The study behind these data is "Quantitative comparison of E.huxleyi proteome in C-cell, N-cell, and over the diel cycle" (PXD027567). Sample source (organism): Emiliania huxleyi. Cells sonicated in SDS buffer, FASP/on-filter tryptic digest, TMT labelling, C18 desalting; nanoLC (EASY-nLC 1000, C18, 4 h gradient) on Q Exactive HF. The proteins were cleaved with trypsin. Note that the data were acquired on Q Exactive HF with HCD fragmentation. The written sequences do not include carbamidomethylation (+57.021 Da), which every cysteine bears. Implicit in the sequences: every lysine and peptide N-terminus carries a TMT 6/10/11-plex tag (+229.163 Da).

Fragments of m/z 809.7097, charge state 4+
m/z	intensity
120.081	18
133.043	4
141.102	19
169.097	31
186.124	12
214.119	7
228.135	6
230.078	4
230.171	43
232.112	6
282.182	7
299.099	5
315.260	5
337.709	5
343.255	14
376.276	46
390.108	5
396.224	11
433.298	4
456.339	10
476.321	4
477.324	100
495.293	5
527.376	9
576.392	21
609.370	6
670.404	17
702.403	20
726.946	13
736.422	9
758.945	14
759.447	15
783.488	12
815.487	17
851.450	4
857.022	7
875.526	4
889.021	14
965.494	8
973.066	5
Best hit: LIAM[Oxidation]ADKGELLFPAINVNDCVTK
Posterior probability: 0.99
Competing matches: none found
Molecular formula: C136[13C]12H246N31[15N]3O41S2
Precursor error: +4.1 ppm
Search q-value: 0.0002
Residues whose order the peaks leave open: M4-K7, G8-E9, P13-A14, I15-V17
What each peak is:
  120.081 Imm-F
  133.043 Imm-C(cam)
  141.102 internal PA-CO
  169.097 internal PA
  186.124 internal NV-CO
  214.119 internal NV
  228.135 internal IN
  230.078 internal ND
  230.171 tag ion
  282.182 internal PAI
  315.260 a1+
  343.255 b1+
  376.276 y1+
  390.108 internal NDC
  396.224 internal PAIN
  456.339 b2+
  477.324 y2+
  495.293 internal PAINV
  527.376 b3+
  576.392 y3+
  609.370 b7++
  702.403 b9++
  736.422 y4+
  758.945 b10++
  759.447 b10++ M+1
  815.487 b11++
  851.450 y5+
  889.021 b12++
  965.494 y6+
  973.066 b14++